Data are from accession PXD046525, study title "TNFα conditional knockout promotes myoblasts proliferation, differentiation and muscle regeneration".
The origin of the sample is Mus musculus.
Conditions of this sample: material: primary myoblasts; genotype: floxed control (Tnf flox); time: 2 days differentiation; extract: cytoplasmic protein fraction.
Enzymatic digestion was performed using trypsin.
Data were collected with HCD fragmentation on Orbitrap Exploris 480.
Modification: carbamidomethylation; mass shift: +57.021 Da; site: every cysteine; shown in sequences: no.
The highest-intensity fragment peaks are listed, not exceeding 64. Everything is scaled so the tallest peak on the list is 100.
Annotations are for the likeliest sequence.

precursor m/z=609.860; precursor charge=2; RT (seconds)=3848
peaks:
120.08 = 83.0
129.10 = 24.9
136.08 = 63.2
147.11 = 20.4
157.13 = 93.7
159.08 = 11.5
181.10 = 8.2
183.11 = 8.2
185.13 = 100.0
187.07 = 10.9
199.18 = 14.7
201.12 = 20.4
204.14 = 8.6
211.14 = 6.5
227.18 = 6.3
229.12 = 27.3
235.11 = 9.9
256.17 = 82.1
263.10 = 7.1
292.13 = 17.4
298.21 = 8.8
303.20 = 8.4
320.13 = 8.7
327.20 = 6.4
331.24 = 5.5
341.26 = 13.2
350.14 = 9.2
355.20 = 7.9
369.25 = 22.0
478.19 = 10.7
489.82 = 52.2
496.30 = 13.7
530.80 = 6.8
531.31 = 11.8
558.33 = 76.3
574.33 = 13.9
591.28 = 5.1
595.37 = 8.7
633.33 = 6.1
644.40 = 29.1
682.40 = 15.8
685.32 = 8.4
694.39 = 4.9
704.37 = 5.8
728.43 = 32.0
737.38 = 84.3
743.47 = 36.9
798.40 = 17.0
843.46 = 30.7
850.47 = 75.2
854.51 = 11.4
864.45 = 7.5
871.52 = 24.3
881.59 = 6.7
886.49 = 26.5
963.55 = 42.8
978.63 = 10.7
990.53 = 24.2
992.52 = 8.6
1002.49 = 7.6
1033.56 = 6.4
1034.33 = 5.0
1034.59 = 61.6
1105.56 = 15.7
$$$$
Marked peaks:
185.13 → b2
157.13 → a2
737.38 → y6
256.17 → b3
850.47 → y7
136.08 → imm(Y)
1034.59 → y9
963.55 → y8
129.10 → y1-H2O
369.25 → b4
147.11 → y1
199.18 → LI-CO internal
478.19 → YNEA internal
298.21 → LAL internal
227.18 → LI internal
Likeliest peptide: ALALIYNEALK (prob. 99%)
Modifications: none; Elemental formula: C57H95N13O16; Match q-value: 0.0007; Protein match: Protein S100-A6 (S100a6, P14069); Location: 79-89; Organism: Mus musculus; Termini: one end was not made by the enzyme